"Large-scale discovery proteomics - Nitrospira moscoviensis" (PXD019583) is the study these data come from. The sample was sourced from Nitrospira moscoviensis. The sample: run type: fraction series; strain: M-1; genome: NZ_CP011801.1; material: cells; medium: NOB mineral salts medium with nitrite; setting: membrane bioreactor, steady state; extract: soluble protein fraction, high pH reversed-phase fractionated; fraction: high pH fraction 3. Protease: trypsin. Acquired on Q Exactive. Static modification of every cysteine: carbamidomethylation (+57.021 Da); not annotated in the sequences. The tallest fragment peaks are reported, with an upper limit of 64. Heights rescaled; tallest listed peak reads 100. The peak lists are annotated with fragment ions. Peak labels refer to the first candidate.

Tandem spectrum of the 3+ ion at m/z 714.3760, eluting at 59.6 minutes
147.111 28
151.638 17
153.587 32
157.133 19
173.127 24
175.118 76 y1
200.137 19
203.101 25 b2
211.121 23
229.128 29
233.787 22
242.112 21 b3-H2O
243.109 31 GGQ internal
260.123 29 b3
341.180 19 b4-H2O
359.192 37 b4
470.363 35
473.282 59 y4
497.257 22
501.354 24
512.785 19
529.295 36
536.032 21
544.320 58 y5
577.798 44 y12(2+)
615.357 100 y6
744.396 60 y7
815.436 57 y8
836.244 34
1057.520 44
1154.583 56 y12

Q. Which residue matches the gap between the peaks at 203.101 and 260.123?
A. gap=57.022; residue=glycine (G); residue mass=57.021

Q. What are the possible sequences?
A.
#1 TTGVVITSVEPGGQAEAAGLQR (99%)